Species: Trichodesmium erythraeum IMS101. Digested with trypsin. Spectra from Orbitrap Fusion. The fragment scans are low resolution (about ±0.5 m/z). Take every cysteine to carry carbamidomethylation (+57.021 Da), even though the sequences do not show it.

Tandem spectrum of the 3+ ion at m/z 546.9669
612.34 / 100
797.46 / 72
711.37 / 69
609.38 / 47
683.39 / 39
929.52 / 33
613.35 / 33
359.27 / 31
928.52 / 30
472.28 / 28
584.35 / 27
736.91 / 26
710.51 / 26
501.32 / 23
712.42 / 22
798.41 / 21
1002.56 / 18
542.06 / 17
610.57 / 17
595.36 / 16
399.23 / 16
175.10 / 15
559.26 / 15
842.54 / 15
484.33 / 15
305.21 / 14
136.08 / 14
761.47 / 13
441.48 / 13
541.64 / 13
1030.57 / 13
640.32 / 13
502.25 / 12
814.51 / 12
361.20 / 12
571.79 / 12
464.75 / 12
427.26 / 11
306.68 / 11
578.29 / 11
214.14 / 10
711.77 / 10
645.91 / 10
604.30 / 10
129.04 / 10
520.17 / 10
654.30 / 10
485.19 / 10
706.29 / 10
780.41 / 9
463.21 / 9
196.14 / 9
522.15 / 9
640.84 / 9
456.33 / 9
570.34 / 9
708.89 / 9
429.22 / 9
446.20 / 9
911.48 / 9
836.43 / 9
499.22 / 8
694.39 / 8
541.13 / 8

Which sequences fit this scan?
- RVNGGQVMSTHIIAR | 0.99

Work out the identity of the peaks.
y1+ = 175.10, y3+ = 359.27, y4+ = 472.28, y5+ = 609.38, y6+ = 710.51, y7+ = 797.46, y8+ = 928.52, y8++ = 464.75, y10++ = 578.29, b4+ = 427.26, b4++ = 214.14, b5+ = 484.33, b6+ = 612.34, b6++ = 306.68, b7+ = 711.37, b8+ = 842.54, b9+ = 929.52, b10+ = 1030.57, b12++ = 640.84, y7-NH3+ = 780.41, a1+ or b2++ = 129.04, y7++ or a4+ = 399.23, b11++ or a6+ = 584.35, y13-H2O++ or a7+ = 683.39, b9-H2O+ or y8-NH3+ = 911.48, prec-H2O+++ = 541.13, y5+ isotope = 610.57, b6+ isotope = 613.35, y7+ isotope = 798.41

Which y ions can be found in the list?
y1, y3, y4, y5, y6, y7, y8 and y10.

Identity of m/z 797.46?
Peak m/z 797.46 -> y7+: the last 7 residues (STHIIAR), charge 1+.